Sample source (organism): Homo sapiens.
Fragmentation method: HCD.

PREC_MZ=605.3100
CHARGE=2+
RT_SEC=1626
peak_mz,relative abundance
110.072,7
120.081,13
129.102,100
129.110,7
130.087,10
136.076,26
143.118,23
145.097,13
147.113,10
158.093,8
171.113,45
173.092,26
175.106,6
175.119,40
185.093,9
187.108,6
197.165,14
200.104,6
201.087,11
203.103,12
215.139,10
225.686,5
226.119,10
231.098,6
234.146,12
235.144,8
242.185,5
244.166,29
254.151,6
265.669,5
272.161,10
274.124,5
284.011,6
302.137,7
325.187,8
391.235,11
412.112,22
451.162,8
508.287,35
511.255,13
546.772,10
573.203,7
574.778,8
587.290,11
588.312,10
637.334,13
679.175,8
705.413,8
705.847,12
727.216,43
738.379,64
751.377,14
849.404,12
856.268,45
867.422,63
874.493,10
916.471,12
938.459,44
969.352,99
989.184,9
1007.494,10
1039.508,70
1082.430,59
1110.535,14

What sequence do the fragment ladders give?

Taking the precursor at m/z 605.3100 with its charge of 2+, we get a neutral mass of 1208.605 Da.

Here is the y series, read from the C-terminus and starting from water plus a proton (19.018):
y1 175.119: +156.101 = R
y ion 508.287: +333.168 = a gap (residues unknown)
y ion 637.334: +129.047 = E
y ion 738.379: +101.045 = T
y ion 867.422: +129.043 = E
y ion 938.459: +71.037 = A
y ion 1039.508: +101.049 = T
y ion 1110.535: +71.027 = A
Subtracting the last y ion from MH+: 99.08 = V

b ladder, read from the N-terminal end, beginning with a proton (1.007):
b2 171.113: +170.106 = possibly A + V, or G + L/I (order not shown)
b3 272.161: +101.048 = T

From these steps alone: VATAETE[333.168 Da]R.

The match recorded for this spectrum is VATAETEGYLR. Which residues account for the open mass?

The gap of 333.168 is GYL, calculated 333.169.
Its calculated mass is 1208.604 Da, and the precursor gives 1208.605.

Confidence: 99%
Peak annotations: 175.12 is y1 +R | 508.29 is y4 +GYL | 637.33 is y5 +E | 738.38 is y6 +T | 867.42 is y7 +E | 938.46 is y8 +A | 1039.51 is y9 +T | 1110.54 is y10 +A | 171.11 is b2 +VA | 272.16 is b3 +T | 158.09 is y1-NH3 | 849.40 is y7-H2O | 511.26 is y9-H2O^2 | 546.77 is y10-H2O^2 | 254.15 is b3-H2O | 325.19 is b4-H2O | 143.12 is a2 | 244.17 is a3 | 145.10 is internal AT-CO | 173.09 is internal AT | 201.09 is internal AE | 203.10 is internal ET-CO | 231.10 is internal ET | 302.14 is internal TAE | 136.08 is imm(Y)